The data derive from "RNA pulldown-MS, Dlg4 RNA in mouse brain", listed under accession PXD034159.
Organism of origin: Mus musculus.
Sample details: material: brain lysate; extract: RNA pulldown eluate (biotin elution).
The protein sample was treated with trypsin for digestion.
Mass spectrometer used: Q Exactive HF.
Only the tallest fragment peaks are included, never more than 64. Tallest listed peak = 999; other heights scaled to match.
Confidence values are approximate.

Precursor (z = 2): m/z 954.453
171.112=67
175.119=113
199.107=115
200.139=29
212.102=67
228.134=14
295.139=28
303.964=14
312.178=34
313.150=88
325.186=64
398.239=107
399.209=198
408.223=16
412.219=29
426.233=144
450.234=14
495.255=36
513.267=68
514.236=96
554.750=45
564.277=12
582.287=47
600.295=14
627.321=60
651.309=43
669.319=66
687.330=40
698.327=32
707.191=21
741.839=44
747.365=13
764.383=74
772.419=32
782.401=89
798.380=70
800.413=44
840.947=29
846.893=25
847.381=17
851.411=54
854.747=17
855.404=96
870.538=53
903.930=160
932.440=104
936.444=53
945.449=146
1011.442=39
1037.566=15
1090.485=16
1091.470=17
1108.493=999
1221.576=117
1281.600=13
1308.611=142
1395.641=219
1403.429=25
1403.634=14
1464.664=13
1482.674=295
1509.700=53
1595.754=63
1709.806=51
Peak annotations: {"y1 +R": 175.119, "y2 +H": 312.178, "y3 +S": 399.209, "y4 +D": 514.236, "y5 +L": 627.321, "y6 +H": 764.383, "y7 +S": 851.411, "y8 +C[Carbamidomethyl]": 1011.442, "y9 +P": 1108.493, "y9²⁺": 554.750, "y10 +L": 1221.576, "y11 +S": 1308.611, "y12 +S": 1395.641, "y12²⁺": 698.327, "y13 +S": 1482.674, "y13²⁺": 741.839, "y14 +L": 1595.754, "y14²⁺": 798.380, "y15 +N": 1709.806, "y15²⁺": 855.404, "y16²⁺ +P": 903.930, "b2 +TP": 199.107, "b3 +N": 313.150, "b4 +L": 426.233, "b5 +S": 513.267, "b6 +S": 600.295, "b7 +S": 687.330, "b8 +L": 800.413, "b14": 1509.700, "y9-H2O": 1090.485, "y9-NH3": 1091.470, "y13-H2O": 1464.664, "y15-NH3²⁺": 846.893, "b3-H2O": 295.139, "b4-H2O": 408.223, "b5-H2O": 495.255, "b6-H2O": 582.287, "b7-H2O": 669.319, "b8-H2O": 782.401, "a2": 171.112, "a4": 398.239, "a8": 772.419, "precursor-H2O²⁺": 945.449, "internal-NL-CO": 200.139, "internal-PN": 212.102, "internal-NL": 228.134, "internal-PNL": 325.186, "internal-PNLS": 412.219}
Suggested sequence: TPNLSSSLPC[Carbamidomethyl]SHLDSHR (prob. 0.99)
Share of listed intensity explained: 91% | Cleavages seen: 16 of 16 | Protein match: Drebrin (Dbn1, Q9QXS6) | Protein positions: 358-374 | Organism: Mus musculus | Observed mass: 1906.891 Da | Stretches of unproven order: none